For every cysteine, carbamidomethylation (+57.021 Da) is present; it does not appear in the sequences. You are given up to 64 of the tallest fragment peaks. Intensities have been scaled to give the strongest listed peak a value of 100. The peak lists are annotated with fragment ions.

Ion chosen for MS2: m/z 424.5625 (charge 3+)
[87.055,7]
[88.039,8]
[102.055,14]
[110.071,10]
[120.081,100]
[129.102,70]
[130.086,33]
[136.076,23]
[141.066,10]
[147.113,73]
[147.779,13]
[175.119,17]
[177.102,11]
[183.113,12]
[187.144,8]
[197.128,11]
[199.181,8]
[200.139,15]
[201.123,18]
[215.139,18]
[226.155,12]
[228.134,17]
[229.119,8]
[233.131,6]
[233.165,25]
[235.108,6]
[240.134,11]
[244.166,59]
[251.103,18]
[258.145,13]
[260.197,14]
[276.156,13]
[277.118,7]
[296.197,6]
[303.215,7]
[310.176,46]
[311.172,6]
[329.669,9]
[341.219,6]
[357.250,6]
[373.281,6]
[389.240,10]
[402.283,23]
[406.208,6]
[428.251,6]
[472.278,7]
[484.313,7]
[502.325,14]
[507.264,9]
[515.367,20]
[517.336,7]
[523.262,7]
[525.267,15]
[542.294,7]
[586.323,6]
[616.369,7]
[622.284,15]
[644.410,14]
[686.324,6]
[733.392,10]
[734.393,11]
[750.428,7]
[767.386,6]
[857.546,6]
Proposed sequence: not identified

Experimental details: Sample from Borreliella burgdorferi.